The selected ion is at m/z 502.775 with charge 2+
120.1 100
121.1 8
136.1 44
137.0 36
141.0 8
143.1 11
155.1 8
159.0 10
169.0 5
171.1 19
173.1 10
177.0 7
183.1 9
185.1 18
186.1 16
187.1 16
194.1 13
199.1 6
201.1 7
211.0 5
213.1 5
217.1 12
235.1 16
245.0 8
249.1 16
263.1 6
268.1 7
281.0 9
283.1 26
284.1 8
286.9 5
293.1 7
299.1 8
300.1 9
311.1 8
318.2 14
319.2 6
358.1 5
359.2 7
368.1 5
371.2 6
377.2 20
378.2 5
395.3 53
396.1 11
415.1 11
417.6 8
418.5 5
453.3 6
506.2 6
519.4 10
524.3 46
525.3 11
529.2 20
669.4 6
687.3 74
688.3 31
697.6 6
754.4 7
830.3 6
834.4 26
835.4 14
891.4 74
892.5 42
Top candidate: LGFYEPIR[+10.0083]
Chance of being right: 99%
PTMs: a heavy SILAC label on R8
Calculated mass: 1003.5366 Da
Intensity explained: 61%
Protein match: Mitochondrial oxaloacetate transport protein (OAC1, P32332)
Location: 102-109
Species: Saccharomyces cerevisiae
Measured neutral mass: 1003.535 Da
Order not fixed by the main ion series: P6-I7
Interpreted peaks:
  120.1 immonium F
  136.1 immonium Y
  143.1 a_2
  171.1 b_2
  185.1 y_1
  300.1 b_3-H2O
  318.2 b_3
  377.2 y_3-H2O
  395.3 y_3
  396.1 y_3 iso1
  453.3 a_4
  506.2 y_4-H2O
  524.3 y_4
  525.3 y_4 iso1
  669.4 y_5-H2O
  687.3 y_5
  688.3 y_5 iso1
  834.4 y_6
  835.4 y_6 iso1
  891.4 y_7
  892.5 y_7 iso1

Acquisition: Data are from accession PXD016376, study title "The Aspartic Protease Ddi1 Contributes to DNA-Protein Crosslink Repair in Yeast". Material from Saccharomyces cerevisiae was analysed. Sample conditions: material: chromatin fraction. The protease used was trypsin. Fragment spectra were generated by HCD and measured on Orbitrap Fusion. Fragment masses are of low resolution, good to about 0.5 m/z.